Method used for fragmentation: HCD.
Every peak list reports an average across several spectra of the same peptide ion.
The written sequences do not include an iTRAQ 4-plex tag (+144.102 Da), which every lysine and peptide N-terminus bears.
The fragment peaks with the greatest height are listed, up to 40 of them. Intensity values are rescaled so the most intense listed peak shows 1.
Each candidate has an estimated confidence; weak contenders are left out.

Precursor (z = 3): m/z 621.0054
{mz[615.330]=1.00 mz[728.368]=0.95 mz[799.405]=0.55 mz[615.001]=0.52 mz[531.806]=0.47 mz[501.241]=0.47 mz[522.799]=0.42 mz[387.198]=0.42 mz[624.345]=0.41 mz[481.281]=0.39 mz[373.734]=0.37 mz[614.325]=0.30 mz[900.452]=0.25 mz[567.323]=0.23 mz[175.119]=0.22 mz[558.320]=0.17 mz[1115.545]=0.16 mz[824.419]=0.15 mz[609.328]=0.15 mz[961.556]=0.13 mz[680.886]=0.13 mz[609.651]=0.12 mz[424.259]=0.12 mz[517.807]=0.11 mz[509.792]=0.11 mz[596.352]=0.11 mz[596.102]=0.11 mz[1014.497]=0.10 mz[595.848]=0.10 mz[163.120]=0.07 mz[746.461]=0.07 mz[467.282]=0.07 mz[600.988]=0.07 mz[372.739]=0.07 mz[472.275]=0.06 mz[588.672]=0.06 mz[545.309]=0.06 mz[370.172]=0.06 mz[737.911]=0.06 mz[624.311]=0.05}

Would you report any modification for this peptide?
No modification to report.

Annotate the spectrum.
175.119  y1
387.198  y3
501.241  y4
614.325  y5
728.368  y6
799.405  y7
900.452  y8
1014.497  y9
1115.545  y10
746.461  b4
373.734  b4 2+
424.259  b5 2+
961.556  b6
481.281  b6 2+
531.806  b7 2+
567.323  b8 2+
624.345  b9 2+
680.886  b10 2+
737.911  b11 2+
370.172  y3-NH3
472.275  b6-H2O 2+
522.799  b7-H2O 2+
558.320  b8-H2O 2+
615.001  precursor-H2O 3+
615.330  precursor-NH3 3+

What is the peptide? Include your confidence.
KLTDTNTANLNPDR (confident)

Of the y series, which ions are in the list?
y1, y3, y4, y5, y6, y7, y8, y9 and y10.

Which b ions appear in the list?
b4, b5, b6, b7, b8, b9, b10 and b11.